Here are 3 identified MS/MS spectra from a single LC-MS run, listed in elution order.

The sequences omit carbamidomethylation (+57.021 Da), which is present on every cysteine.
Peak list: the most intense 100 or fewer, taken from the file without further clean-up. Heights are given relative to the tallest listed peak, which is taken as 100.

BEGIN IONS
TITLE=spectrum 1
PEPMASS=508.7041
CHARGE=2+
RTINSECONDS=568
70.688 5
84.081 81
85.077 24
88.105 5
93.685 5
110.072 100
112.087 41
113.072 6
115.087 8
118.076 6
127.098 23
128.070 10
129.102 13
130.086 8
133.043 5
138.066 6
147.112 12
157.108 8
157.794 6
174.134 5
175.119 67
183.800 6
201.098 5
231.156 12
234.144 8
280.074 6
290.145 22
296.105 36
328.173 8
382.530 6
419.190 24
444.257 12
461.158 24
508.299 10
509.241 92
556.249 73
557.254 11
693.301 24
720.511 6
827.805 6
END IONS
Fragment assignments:
y1: 175.119
y2: 290.145
y3: 419.190
y4: 556.249
y5: 693.301
b3: 461.158
y1-H2O: 157.108
a1: 133.043
a2: 296.105
imm H: 110.072
imm R-NH3: 112.087
y4 isotope: 557.254
Plausible peptides: {"CYHHEDR": "99%"}
Modified residues: only the fixed ones
Bond coverage: 5 of 6

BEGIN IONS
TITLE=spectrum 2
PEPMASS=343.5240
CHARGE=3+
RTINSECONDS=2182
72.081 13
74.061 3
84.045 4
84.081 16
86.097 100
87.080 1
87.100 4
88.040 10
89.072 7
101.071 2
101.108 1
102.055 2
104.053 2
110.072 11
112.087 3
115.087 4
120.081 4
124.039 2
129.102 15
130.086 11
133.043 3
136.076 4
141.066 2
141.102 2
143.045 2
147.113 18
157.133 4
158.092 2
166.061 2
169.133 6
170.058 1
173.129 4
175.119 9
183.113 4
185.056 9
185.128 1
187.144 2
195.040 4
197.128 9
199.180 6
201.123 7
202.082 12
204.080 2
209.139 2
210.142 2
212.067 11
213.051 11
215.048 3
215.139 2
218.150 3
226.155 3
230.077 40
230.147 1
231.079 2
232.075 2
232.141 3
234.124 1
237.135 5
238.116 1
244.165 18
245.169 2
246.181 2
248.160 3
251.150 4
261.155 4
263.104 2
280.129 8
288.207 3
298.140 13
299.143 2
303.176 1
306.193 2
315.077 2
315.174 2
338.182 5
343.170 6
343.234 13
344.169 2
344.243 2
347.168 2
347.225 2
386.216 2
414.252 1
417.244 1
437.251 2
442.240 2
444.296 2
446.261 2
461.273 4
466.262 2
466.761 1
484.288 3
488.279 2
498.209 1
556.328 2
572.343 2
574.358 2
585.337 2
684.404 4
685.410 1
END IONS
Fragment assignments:
y1: 147.113
y1++: 74.061
y2: 248.160
y3: 347.225
y4: 484.288
y6: 684.404
b2: 185.128
y1-H2O: 129.102
y1-NH3: 130.086
y2-H2O: 230.147
a2: 157.133
internal SLH: 338.182
internal SLHV: 437.251
imm V: 72.081
imm K-NH3: 84.081
imm L/I: 86.097
imm K: 101.108
imm H: 110.072
imm C(cam): 133.043
imm L/I isotope: 87.100
y6 isotope: 685.410
Plausible peptides: {"IACSLHVTK": "98%"}
Modified residues: only the fixed ones
Bond coverage: 6 of 8
Protein: Oxidoreductase NAD-binding domain-containing protein 1 (OXNAD1, Q96HP4)
Organism: Homo sapiens

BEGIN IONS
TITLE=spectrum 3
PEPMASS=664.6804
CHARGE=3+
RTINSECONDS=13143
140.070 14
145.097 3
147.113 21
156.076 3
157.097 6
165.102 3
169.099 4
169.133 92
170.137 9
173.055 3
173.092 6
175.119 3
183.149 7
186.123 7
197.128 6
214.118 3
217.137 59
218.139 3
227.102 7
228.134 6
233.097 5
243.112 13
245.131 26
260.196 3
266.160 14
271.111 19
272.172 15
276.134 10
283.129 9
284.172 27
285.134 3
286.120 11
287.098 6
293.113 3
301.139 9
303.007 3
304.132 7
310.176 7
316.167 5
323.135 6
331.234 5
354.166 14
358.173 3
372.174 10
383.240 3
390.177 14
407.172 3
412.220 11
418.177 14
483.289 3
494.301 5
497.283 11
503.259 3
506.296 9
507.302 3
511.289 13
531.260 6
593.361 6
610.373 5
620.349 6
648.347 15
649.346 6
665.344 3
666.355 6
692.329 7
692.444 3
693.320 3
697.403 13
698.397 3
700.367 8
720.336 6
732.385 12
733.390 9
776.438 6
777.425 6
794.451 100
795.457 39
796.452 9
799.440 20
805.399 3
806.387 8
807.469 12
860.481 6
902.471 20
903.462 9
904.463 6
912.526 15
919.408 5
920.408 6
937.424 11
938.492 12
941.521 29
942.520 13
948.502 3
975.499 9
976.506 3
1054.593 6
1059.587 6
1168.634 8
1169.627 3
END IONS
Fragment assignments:
y1: 147.113
y2: 284.172
y3: 383.240
y4: 497.283
y5: 610.373
y6: 697.403
y7: 794.451
y8: 941.521
y9: 1054.593
y10: 1168.634
b2: 245.131
b3: 316.167
b8: 937.424
y2-H2O: 266.160
y7-H2O: 776.438
y7-NH3: 777.425
b8-H2O: 919.408
b8-NH3: 920.408
a2: 217.137
internal MAT-H2O: 286.120
internal MAT: 304.132
internal FQN: 390.177
internal MFQ: 407.172
internal PSIN: 412.220
internal FQNL: 503.259
internal PSINV: 511.289
internal PSINVH: 648.347
a2 isotope: 218.139
internal PSINVH isotope: 649.346
y7 isotope: 795.457
y8 isotope: 942.520
Plausible peptides: {"LMATMFQNLFPSINVHK at M+1": "90%"}
Modified residues: none
Bond coverage: 12 of 16
Protein: Suppressor of SWI4 1 homolog (PPAN, Q9NQ55)
Organism: Homo sapiens

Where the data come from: Source organism: Homo sapiens. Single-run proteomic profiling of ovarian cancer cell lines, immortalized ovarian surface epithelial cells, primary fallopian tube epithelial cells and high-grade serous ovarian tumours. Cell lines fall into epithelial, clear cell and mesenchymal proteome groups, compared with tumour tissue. Sample conditions: material: cell line; strain: COV318. Digestion protease: trypsin. Fragmented by HCD.